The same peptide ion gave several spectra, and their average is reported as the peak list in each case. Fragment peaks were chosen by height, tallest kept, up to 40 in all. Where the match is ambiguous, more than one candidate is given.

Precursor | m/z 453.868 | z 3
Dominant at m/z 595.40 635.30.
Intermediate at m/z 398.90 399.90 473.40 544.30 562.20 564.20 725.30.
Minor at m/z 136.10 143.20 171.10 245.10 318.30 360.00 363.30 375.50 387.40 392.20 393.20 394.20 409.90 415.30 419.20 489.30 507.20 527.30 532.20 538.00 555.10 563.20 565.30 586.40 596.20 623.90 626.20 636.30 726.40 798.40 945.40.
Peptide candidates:
1. GIDEFYAQC(cam)EK (almost certain, 99%)
Modifications: carbamidomethylation on C9
Molecular formula: C59H86N14O21S
Calculated mass: 1358.5813 Da
Bonds covered: 6 of 10
Protein's organism: Escherichia coli
Order not shown by the fragments: G1-I2, Q8-K11
Interpreted peaks: 136.10 -> Y immonium | 143.20 -> a2 | 171.10 -> b2 | 318.30 -> y5^2 | 363.30 -> b6^2 | 398.90 -> b7^2 | 415.30 -> b4 | 419.20 -> y3-NH3 | 473.40 -> y7^2 | 538.00 -> y8^2 | 544.30 -> b5-H2O | 562.20 -> b5 | 563.20 -> b5 13C | 564.20 -> y4 | 565.30 -> y4 13C | 586.40 -> y9-H2O^2 | 595.40 -> y9^2 | 635.30 -> y5 | 636.30 -> y5 13C | 725.30 -> b6 | 726.40 -> b6 13C | 798.40 -> y6 | 945.40 -> y7

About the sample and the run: Derived from Escherichia coli. Which fragmentation method? CID. Fragment tolerance: 0.5 m/z.